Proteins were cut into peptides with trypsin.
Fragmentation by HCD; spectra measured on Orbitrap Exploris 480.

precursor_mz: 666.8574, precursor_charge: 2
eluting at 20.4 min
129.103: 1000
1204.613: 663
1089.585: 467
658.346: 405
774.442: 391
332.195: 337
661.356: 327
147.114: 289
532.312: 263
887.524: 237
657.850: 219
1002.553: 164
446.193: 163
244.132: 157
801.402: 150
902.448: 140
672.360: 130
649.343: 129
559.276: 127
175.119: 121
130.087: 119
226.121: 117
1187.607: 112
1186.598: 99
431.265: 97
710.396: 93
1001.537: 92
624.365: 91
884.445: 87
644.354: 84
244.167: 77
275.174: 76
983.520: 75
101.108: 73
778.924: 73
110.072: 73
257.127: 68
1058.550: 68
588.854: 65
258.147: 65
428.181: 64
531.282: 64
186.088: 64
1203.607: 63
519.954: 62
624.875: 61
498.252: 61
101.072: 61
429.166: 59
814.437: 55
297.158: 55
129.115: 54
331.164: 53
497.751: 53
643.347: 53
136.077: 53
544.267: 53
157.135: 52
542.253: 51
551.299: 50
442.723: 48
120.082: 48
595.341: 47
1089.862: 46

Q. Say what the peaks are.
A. 147.11 (y_1 +K); 275.17 (y_2 +Q); 332.20 (y_3 +G); 431.27 (y_4 +V); 532.31 (y_5 +T); 661.36 (y_6 +E); 774.44 (y_7 +L); 887.52 (y_8 +L); 1002.55 (y_9 +D); 1089.59 (y_10 +S); 1204.61 (y_11 +D); 244.13 (b_2 +KD); 331.16 (b_3 +S); 446.19 (b_4 +D); 559.28 (b_5 +L); 672.36 (b_6 +L); 801.40 (b_7 +E); 902.45 (b_8 +T); 1058.55 (b_10 +VG); 1186.60 (b_11 +Q); 129.10 (y_1-H2O); 130.09 (y_1-NH3); 258.15 (y_2-NH3); 643.35 (y_6-H2O); 226.12 (b_2-H2O); 428.18 (b_4-H2O); 429.17 (b_4-NH3); 542.25 (b_5-NH3); 884.45 (b_8-H2O); 442.72 (b_8-H2O(2+)); 983.52 (b_9-H2O); 101.11 (a_1); 531.28 (a_5); 657.85 (precursor-H2O(2+)); 658.35 (precursor-NH3(2+)); 186.09 (internal GQ); 101.07 (imm(Q)); 1187.61 (b_11 iso1)

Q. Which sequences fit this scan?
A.
1. KDSDLLETVGQK	0.99

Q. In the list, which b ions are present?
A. b2, b3, b4, b5, b6, b7, b8, b10 and b11.

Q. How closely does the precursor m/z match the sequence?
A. Calculation gives m/z 666.8539, hence an error of +5.2 ppm.

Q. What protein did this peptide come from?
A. Glycosyl transferase family 1 domain-containing protein (C3Y92_20090, A0A4P6HVN2, Solidesulfovibrio carbinolicus), residues 172 to 183.